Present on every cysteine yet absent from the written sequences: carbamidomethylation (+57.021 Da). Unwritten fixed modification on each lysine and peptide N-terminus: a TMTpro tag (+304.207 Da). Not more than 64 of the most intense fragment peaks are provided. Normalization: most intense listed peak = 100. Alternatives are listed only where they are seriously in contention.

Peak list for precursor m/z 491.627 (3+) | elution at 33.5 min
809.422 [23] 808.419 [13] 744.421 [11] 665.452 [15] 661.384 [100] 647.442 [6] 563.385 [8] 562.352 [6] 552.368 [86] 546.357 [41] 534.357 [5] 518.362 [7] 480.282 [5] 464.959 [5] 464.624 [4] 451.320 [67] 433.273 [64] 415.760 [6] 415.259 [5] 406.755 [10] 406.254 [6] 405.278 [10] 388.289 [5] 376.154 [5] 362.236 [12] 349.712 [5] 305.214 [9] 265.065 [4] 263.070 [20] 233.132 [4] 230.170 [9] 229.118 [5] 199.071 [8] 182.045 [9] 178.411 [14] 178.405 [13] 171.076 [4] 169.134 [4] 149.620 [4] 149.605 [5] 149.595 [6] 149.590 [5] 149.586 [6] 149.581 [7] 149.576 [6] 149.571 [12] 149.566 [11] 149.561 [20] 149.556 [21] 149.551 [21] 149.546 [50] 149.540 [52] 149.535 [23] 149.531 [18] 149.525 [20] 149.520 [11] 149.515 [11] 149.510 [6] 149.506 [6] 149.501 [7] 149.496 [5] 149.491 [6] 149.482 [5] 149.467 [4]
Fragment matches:
661.384 b4
552.368 y2
451.320 y1
433.273 b2
546.357 b3
263.070 int. DM(+15.99)
665.452 y3
808.419 b5
362.236 b1
744.421 b5-CH4SO
405.278 a2
305.214 tag ion
518.362 a3
647.442 y3-H2O
229.118 int. LD
534.357 y2-H2O
376.154 int. LDM(+15.99)
415.259 b2-H2O
Ranking: {"GALDM(+15.99)LTK": "99%"}
Share of listed intensity explained: 49%; Bond coverage: 7 of 7; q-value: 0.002; Protein: L-xylulose reductase (DCXR, Q7Z4W1); Protein positions: 154-161; Precursor neutral mass: 1471.859 Da

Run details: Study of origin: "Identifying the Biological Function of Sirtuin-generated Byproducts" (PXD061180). The sample was prepared from Homo sapiens. Sample details: strain: HCT116; material: cell lysate; extract: soluble fraction after 48-58 °C heat gradient; multiplexed treatments: water control, O-acetyl-ADP-ribose, ADP-ribose, nicotinamide, NAD, AMP (1 mM each). Proteolytic enzyme: trypsin. The measurements used Orbitrap Fusion Lumos as the mass spectrometer and HCD for fragmentation.